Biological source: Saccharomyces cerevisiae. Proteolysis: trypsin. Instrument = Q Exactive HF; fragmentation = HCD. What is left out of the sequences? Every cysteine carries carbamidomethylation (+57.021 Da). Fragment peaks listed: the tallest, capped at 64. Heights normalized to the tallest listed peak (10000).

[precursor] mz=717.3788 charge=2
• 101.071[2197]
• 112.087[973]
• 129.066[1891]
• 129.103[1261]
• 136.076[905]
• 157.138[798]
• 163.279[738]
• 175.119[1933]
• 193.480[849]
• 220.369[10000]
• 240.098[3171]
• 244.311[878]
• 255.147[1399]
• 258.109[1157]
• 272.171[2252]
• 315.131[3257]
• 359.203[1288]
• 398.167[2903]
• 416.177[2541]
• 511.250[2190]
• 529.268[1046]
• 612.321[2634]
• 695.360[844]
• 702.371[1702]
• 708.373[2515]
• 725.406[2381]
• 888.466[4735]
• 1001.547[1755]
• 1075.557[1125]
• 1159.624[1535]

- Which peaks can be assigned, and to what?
  175.119 [y1] | 272.171 [y2] | 359.203 [y3] | 258.109 [b2] | 315.131 [b3] | 416.177 [b4] | 529.268 [b5] | 1075.557 [b9] | 255.147 [y2-NH3] | 612.321 [y5-NH3] | 725.406 [y6-NH3] | 888.466 [y7-NH3] | 1001.547 [y8-NH3] | 1159.624 [y10-NH3] | 240.098 [b2-H2O] | 398.167 [b4-H2O] | 511.250 [b5-H2O] | 708.373 [parent-H2O 2+] | 101.071 [imm(Q)] | 112.087 [imm(R-NH3)] | 136.076 [imm(Y)]

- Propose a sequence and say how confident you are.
  (+42.01)-SQGTLYINRSPR (0.99)

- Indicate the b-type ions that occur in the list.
  b2, b3, b4, b5 and b9.